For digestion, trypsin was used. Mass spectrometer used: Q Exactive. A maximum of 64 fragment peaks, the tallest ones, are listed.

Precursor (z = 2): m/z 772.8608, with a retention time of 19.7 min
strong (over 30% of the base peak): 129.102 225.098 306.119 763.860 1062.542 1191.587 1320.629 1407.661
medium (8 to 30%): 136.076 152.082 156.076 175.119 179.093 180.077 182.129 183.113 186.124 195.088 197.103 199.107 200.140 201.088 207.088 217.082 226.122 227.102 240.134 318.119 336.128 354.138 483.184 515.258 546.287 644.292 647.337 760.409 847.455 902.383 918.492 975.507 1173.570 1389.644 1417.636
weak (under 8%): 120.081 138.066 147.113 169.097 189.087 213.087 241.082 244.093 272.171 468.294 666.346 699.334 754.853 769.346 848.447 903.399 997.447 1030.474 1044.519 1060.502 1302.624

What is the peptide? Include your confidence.
HSEESGASITRELE (prob. 99%)

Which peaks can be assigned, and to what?
ion	m/z
int(SE-CO)	189.087
a(2)	197.103
b(2)-H2O	207.088
int(SE)	217.082
b(2)	225.098
b(3)-H2O	336.128
b(3)	354.138
b(4)	483.184
y(4)	546.287
y(5)	647.337
b(13)²⁺	699.334
precursor-H2O²⁺	763.860
y(7)	847.455
y(8)	918.492
y(9)	975.507
y(10)-H2O	1044.519
y(10)	1062.542
y(11)-H2O	1173.570
y(11)	1191.587
y(12)-H2O	1302.624
y(12)	1320.629
y(13)-H2O	1389.644
y(13)	1407.661